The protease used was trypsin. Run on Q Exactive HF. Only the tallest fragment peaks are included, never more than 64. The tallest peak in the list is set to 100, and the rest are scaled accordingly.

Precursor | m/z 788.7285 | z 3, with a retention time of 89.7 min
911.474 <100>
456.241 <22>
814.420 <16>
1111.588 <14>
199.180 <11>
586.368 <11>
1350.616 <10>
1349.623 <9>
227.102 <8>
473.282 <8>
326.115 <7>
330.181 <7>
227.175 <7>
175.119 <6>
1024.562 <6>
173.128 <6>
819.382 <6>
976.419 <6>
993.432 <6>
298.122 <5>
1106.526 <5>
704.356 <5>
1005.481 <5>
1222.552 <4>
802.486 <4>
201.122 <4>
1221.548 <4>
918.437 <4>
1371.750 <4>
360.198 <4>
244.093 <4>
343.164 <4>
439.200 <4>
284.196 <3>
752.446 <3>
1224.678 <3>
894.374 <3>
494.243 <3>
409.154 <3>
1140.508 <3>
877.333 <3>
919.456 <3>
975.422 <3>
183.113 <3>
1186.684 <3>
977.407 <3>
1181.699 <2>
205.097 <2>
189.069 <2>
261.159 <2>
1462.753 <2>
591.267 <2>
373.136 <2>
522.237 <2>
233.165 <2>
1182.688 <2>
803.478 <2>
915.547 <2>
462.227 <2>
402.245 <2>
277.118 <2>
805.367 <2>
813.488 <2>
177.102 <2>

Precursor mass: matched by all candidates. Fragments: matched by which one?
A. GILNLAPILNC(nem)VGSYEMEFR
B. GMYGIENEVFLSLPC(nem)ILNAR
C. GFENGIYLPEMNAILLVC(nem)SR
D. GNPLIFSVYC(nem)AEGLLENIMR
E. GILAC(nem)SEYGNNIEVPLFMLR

B, sequence GMYGIENEVFLSLPC(nem)ILNAR. Matched fragment ions of the b and y series: 2 for A, 17 for B, 2 for C, 1 for D and 3 for E.

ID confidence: 0.99
Assignments:
mz,ion
173.128,internal-LS-CO
175.119,y1
183.113,internal-LS-H2O
189.069,b2
201.122,internal-LS
233.165,internal-FL-CO
244.093,internal-EN
261.159,internal-FL
298.122,internal-PC(nem)-CO
326.115,internal-PC(nem)
360.198,y3
373.136,internal-ENE
409.154,b4
439.200,internal-LPC(nem)
456.241,y7^2+
473.282,y4
494.243,a5
522.237,b5
586.368,y5
814.420,y6
877.333,b8-NH3
894.374,b8
911.474,y7
975.422,b9-H2O
976.419,b9-NH3
993.432,b9
1024.562,y8
1111.588,y9
1140.508,b10
1224.678,y10
1371.750,y11
Probable second peptide in the scan: ILGADTSVDLEETGR, 2+, precursor 788.39. Ions: b2 227.175, b3 284.196, y4 462.227, y6 704.356, y7 819.382, y9 1005.481, y10 1106.526, y13 1349.623